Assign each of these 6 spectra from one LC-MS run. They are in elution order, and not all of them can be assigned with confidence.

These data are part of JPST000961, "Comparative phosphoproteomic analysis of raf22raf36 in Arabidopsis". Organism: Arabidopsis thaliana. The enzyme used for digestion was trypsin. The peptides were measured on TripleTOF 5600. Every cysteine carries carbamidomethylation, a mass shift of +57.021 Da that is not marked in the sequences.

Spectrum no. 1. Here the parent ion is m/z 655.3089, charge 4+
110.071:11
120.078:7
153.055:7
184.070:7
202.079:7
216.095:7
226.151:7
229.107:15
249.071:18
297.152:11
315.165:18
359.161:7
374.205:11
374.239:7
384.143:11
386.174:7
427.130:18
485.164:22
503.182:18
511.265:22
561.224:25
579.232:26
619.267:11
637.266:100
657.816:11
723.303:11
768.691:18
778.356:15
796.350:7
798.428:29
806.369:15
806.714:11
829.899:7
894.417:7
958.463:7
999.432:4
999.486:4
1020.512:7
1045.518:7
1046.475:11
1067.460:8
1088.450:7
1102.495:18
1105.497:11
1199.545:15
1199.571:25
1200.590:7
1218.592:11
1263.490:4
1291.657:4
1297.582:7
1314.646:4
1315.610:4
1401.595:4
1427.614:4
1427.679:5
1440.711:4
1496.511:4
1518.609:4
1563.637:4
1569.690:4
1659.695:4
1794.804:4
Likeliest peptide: NSIAEFHTYQLDPGSCSSLHAQR
Posterior probability: 90%
Alternatives: none
Formula: C111H168N34O38S | Cleavages seen: 10 of 22 | Observed mass: 2617.206 Da | Order not shown by the fragments: N1-S2, A4-Y9, L11-D12, G14-S15, S17-L19, A21-R23
Interpreted peaks: {"798.43": "y7", "1199.57": "y11", "511.27": "y4", "315.17": "b3", "768.69": "y20+++", "1102.50": "y10", "778.36": "y14++", "806.37": "y21+++", "374.21": "y3", "110.07": "imm H", "297.15": "b3-H2O", "1046.48": "b9-NH3", "120.08": "imm F", "184.07": "b2-H2O", "202.08": "b2", "958.46": "y8", "1297.58": "y12-NH3", "1427.68": "y13"}

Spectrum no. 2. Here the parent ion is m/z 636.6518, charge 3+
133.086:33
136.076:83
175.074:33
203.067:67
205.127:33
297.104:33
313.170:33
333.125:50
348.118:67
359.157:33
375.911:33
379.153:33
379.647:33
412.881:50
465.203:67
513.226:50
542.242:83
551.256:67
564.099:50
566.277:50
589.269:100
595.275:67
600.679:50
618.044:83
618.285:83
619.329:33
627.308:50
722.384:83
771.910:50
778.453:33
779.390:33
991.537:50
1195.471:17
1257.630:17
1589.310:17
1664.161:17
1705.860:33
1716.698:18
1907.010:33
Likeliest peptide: DSYVSVEHLVLAFADDK
Posterior probability: 90%
Alternatives: none
Formula: C86H130N20O29 | Cleavages seen: 7 of 16 | Observed mass: 1906.934 Da | Order not shown by the fragments: D1-S2, S5-V6, E7-H8, L9-V10, L11-A12, F13-K17
Interpreted peaks: {"136.08": "imm Y", "722.38": "y13++", "348.12": "b3-H2O", "203.07": "b2", "465.20": "b4", "595.28": "y5", "771.91": "y14++", "991.54": "y9", "175.07": "a2", "359.16": "y3-H2O", "779.39": "y7", "1705.86": "y15", "1257.63": "y11"}

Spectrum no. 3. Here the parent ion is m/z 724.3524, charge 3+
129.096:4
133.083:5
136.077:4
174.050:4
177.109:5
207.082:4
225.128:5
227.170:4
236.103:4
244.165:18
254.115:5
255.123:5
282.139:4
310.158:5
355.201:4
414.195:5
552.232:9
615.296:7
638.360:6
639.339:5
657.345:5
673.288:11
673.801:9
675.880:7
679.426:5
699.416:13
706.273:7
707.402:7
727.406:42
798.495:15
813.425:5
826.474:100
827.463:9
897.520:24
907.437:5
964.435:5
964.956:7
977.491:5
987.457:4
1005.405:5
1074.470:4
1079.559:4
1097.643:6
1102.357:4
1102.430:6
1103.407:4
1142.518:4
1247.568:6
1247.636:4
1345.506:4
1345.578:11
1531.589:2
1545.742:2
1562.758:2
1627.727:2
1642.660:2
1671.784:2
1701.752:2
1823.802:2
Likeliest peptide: GRLELSAVPSSYS(ph)SGQLDPK
Posterior probability: 30%
Alternatives: GRLELSAVPSSY(ph)SSGQLDPK (20%); GRLELSAVPSSYSS(ph)GQLDPK (15%); GRLELSAVPSS(ph)YSSGQLDPK (15%)
Observed mass: 2170.035 Da
Interpreted peaks under the best match: {"826.47": "b8", "727.41": "b7", "244.17": "y2", "699.42": "a7", "673.29": "y12++", "1345.58": "y12", "1247.57": "y12-H3PO4", "638.36": "b6-H2O", "414.20": "GQLD internal", "639.34": "b6-NH3", "657.35": "y6", "813.43": "y8-H3PO4", "964.44": "b18++", "136.08": "imm Y", "355.20": "b7-H2O++", "1074.47": "y9"}

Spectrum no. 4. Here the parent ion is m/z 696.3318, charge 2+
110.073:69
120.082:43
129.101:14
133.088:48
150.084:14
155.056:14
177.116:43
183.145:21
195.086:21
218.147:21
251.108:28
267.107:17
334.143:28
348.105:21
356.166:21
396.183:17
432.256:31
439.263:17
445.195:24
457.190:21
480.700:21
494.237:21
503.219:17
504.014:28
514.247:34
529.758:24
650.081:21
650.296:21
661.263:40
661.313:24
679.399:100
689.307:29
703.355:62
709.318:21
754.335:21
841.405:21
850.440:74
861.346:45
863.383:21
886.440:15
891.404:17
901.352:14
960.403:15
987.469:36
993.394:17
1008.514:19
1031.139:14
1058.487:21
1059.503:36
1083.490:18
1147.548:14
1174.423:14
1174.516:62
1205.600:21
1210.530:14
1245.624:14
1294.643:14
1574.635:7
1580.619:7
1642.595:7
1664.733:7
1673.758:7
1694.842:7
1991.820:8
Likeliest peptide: DAFAHFGDVVDAK
Posterior probability: 99%
Alternatives: none
Formula: C63H90N16O20 | Cleavages seen: 8 of 12 | Observed mass: 1390.649 Da | Order not shown by the fragments: D1-A2, A4-H5, G7-D8, A12-K13
Interpreted peaks: {"850.44": "y8", "110.07": "imm H", "1174.52": "b11", "703.36": "y7", "861.35": "b8", "120.08": "imm F", "1059.50": "b10", "689.31": "b6", "334.14": "b3", "529.76": "y10++", "661.31": "a6", "1205.60": "y11", "218.15": "y2", "960.40": "b9", "129.10": "y1-H2O"}

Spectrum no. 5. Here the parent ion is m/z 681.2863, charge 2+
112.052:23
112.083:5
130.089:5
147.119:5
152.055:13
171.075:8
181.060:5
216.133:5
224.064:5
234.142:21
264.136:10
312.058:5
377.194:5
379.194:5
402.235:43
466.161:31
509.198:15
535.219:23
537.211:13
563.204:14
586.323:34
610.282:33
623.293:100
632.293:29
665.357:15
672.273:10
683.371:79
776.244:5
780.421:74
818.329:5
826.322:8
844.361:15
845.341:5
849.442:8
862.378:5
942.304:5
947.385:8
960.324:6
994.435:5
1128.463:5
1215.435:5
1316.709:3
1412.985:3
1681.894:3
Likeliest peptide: (pyro)-QSDTS(ph)PPPSPASK
Posterior probability: 95%
Alternatives: none
Formula: C54H85N14O25P | Cleavages seen: 6 of 12 | Observed mass: 1360.558 Da | Order not shown by the fragments: Q1-S5, P8-S9, P10-A11
Interpreted peaks: {"683.37": "y7", "780.42": "y8", "402.24": "y4", "586.32": "y6", "632.29": "parent-H3PO4++", "234.14": "y2", "665.36": "y7-H2O", "672.27": "parent-H2O++", "171.08": "a2", "849.44": "y9-H3PO4", "960.32": "b9", "130.09": "y1-NH3", "181.06": "b2-H2O", "216.13": "y2-H2O", "379.19": "PPPS internal", "776.24": "b7", "942.30": "b9-H2O", "1215.44": "b12"}

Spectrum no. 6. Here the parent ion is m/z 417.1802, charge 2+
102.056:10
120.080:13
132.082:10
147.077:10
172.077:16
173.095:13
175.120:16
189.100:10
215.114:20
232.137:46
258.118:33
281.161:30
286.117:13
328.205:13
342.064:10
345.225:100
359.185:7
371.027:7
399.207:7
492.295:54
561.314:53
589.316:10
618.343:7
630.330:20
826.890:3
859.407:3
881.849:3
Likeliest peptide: SSS(ph)FIGR
Posterior probability: 90%
Alternatives: none
Formula: C32H53N10O14P | Cleavages seen: 4 of 6 | Observed mass: 832.346 Da | Order not shown by the fragments: S1-S3
Interpreted peaks: {"345.23": "y3", "492.30": "y4", "561.31": "y5-H3PO4", "232.14": "y2", "281.16": "y5-H3PO4++", "215.11": "y2-NH3", "175.12": "y1", "120.08": "imm F", "147.08": "a2", "342.06": "b3"}